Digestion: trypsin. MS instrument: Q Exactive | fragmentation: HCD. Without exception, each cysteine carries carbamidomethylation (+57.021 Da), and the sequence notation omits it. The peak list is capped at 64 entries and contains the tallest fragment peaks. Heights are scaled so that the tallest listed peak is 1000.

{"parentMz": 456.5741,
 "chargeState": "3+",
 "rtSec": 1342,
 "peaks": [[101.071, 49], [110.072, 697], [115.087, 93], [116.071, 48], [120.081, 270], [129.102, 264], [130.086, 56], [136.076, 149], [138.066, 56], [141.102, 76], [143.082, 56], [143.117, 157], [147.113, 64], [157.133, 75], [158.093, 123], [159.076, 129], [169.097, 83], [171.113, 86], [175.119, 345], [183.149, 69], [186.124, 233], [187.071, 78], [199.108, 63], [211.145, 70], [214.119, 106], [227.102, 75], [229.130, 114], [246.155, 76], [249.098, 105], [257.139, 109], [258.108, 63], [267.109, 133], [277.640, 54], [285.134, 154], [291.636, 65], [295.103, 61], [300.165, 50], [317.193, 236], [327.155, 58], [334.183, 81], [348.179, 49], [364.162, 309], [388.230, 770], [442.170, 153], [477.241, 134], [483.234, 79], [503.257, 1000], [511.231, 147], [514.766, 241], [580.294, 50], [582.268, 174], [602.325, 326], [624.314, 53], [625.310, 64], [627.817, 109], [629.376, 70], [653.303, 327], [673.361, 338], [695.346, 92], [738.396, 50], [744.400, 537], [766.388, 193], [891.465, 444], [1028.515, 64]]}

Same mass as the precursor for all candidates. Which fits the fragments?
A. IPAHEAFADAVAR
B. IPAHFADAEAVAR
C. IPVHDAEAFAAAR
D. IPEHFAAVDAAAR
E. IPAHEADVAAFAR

D.

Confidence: 0.99
Peak labels: {"110.072": "Imm-H", "115.087": "int AA-CO", "120.081": "Imm-F", "143.082": "int AA", "143.117": "int AV-CO", "158.093": "y1-NH3", "159.076": "int DA-CO", "171.113": "int AV", "175.119": "y1", "183.149": "a2", "187.071": "int DA", "199.108": "int PE-CO", "211.145": "b2", "214.119": "int AAA", "227.102": "int PE", "229.130": "y2-NH3", "246.155": "y2", "249.098": "int EH-H2O", "257.139": "int HF-CO", "258.108": "int DAA", "267.109": "int EH", "285.134": "int HF", "300.165": "y3-NH3", "317.193": "y3", "348.179": "b6++", "364.162": "int PEH", "388.230": "y4", "477.241": "b4", "503.257": "y5", "511.231": "int PEHF", "514.766": "y10++", "582.268": "int PEHFA", "602.325": "y6", "624.314": "b5", "627.817": "y12++", "653.303": "int PEHFAA", "673.361": "y7", "695.346": "b6", "738.396": "a7", "744.400": "y8", "766.388": "b7", "891.465": "y9"}